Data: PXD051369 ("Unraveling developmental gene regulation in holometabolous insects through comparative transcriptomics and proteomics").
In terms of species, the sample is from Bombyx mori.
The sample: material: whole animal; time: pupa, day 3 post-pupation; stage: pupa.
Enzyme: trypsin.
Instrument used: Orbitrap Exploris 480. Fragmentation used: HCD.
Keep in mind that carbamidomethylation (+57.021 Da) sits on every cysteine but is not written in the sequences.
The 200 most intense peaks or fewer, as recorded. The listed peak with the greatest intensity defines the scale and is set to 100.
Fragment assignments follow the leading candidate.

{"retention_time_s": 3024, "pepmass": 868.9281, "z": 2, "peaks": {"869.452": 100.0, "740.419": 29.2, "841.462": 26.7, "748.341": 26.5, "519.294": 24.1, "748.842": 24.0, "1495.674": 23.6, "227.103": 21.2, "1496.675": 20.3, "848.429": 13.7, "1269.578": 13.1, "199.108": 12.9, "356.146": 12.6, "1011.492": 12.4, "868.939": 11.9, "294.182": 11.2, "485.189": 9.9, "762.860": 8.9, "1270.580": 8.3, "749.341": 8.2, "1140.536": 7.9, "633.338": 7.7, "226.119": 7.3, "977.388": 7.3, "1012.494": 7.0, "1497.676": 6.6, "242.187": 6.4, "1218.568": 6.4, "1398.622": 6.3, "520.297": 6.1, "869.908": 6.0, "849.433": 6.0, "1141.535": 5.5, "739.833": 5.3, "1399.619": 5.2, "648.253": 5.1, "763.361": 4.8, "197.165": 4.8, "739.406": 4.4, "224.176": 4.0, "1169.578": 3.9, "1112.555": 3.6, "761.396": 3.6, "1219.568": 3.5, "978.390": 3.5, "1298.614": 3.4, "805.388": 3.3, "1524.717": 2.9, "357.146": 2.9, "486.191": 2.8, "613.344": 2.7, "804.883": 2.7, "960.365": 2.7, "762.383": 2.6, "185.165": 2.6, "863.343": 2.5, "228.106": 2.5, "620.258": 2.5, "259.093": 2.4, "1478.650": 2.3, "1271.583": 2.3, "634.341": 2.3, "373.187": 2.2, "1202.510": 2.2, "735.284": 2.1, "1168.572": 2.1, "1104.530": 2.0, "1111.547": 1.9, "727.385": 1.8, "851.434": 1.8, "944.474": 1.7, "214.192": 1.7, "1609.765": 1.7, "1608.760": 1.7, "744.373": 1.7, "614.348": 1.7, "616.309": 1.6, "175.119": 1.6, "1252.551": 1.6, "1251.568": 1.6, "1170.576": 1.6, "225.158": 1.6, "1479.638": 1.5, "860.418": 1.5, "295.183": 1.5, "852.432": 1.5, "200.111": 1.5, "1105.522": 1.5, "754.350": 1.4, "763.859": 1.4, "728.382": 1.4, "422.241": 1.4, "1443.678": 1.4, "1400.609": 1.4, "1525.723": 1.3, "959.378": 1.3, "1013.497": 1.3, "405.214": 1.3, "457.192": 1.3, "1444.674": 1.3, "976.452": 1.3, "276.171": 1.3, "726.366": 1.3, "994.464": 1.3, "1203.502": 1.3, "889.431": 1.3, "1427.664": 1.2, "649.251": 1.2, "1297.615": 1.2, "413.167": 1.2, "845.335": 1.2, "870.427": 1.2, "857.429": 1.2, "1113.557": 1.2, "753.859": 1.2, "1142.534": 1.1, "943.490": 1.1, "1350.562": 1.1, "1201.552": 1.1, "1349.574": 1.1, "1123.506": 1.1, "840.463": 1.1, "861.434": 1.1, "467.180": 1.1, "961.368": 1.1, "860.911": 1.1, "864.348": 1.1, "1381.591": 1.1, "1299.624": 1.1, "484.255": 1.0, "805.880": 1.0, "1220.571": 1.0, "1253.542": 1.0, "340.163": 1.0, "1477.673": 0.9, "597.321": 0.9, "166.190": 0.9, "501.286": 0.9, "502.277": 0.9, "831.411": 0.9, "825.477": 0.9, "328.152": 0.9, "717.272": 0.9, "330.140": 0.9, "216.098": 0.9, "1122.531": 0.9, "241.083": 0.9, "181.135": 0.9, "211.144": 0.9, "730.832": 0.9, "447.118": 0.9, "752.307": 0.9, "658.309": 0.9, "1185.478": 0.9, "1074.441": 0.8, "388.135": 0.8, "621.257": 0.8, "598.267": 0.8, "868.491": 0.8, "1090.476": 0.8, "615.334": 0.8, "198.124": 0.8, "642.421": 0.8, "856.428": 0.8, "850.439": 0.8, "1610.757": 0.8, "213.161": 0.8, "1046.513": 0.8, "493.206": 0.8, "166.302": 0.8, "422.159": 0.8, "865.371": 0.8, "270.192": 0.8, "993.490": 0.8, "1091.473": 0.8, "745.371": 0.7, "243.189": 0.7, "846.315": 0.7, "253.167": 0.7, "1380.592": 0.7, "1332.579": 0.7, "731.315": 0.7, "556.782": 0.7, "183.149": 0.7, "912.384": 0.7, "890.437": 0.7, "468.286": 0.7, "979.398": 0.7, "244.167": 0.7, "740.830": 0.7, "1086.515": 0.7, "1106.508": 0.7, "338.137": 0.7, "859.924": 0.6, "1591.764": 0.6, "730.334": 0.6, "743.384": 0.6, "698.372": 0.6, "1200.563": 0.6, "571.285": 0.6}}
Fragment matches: 294.182 = y2 +FK, 422.241 = y3 +Q, 519.294 = y4 +P, 633.338 = y5 +N, 761.396 = y6 +Q, 848.429 = y7 +S, 1011.492 = y8 +Y, 1140.536 = y9 +E, 1269.578 = y10 +E, 1398.622 = y11 +E, 1495.674 = y12 +P, 748.341 = y12++, 1608.760 = y13 +L, 804.883 = y13++, 242.187 = b2 +KL, 468.286 = b4 +PE, 597.321 = b5 +E, 726.366 = b6 +E, 889.431 = b7 +Y, 1104.530 = b9 +SQ, 1218.568 = b10 +N, 658.309 = b11++ +P, 1443.678 = b12 +Q, 276.171 = y2-H2O, 405.214 = y3-NH3, 501.286 = y4-H2O, 616.309 = y5-NH3, 744.373 = y6-NH3, 993.490 = y8-H2O, 994.464 = y8-NH3, 1122.531 = y9-H2O, 1123.506 = y9-NH3, 1251.568 = y10-H2O, 1252.551 = y10-NH3, 1381.591 = y11-NH3, 1477.673 = y12-H2O, 1478.650 = y12-NH3, 739.833 = y12-NH3++, 224.176 = b2-H2O, 225.158 = b2-NH3, 1086.515 = b9-H2O, 1200.563 = b10-H2O, 1297.615 = b11-H2O, 214.192 = a2, 698.372 = a6, 861.434 = a7, 859.924 = parent-H2O++, 860.418 = parent-NH3++, 183.149 = int(LP-CO), 198.124 = int(PQ-CO), 199.108 = int(PE-CO), 211.144 = int(LP), 216.098 = int(SQ), 226.119 = int(PQ), 227.103 = int(PE), 241.083 = int(EE-H2O), 259.093 = int(EE), 330.140 = int(SQN), 338.137 = int(PEE-H2O), 340.163 = int(QNP), 356.146 = int(PEE), 373.187 = int(PQF), 388.135 = int(EEE), 422.159 = int(EEY), 485.189 = int(PEEE), 493.206 = int(YSQN), 648.253 = int(PEEEY), 735.284 = int(PEEEYS), 200.111 = int(PE-CO) M+1, 228.106 = int(PE) M+1, 243.189 = b2 M+1, 295.183 = y2 M+1, 357.146 = int(PEE) M+1, 486.191 = int(PEEE) M+1, 520.297 = y4 M+1, 634.341 = y5 M+1, 649.251 = int(PEEEY) M+1, 745.371 = y6-NH3 M+1, 748.842 = y12++ M+1, 749.341 = y12++ M+2, 805.388 = y13++ M+1, 849.433 = y7 M+1, 850.439 = y7 M+2, 890.437 = b7 M+1, 1012.494 = y8 M+1, 1013.497 = y8 M+2, 1141.535 = y9 M+1, 1142.534 = y9 M+2, 1219.568 = b10 M+1, 1220.571 = b10 M+2, 1270.580 = y10 M+1, 1271.583 = y10 M+2, 1399.619 = y11 M+1, 1444.674 = b12 M+1, 1496.675 = y12 M+1, 1497.676 = y12 M+2, 1609.765 = y13 M+1, 1610.757 = y13 M+2
Candidates, best first:
1. KLPEEEYSQNPQFK (0.99)
Modifications: none; Monoisotopic mass: 1735.8417 Da; Error: -0.0 ppm; Matched intensity: 57%; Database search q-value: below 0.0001; Precursor neutral mass: 1735.842 Da; Order not shown by the fragments: F13-K14